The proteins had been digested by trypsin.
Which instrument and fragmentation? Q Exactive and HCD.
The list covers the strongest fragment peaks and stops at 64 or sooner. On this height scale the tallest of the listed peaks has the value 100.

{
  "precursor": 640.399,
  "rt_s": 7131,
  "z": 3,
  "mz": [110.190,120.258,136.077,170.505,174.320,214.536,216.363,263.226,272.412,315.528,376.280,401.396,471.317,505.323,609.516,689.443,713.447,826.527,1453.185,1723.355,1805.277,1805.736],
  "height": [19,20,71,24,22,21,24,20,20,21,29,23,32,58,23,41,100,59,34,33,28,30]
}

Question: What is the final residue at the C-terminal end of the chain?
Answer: K (lysine).

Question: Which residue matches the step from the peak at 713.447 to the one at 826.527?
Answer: For a gap of 113.080, the match is leucine or isoleucine (L/I), with residue mass 113.084.

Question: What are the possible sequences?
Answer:
1. (+229.16)-QLLELYLQALEK(+229.16) (firm)

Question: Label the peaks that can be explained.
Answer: 136.077 (Y immonium) | 376.280 (y(1)) | 471.317 (b(2)) | 505.323 (y(2)) | 689.443 (y(4)) | 713.447 (b(4)) | 826.527 (b(5))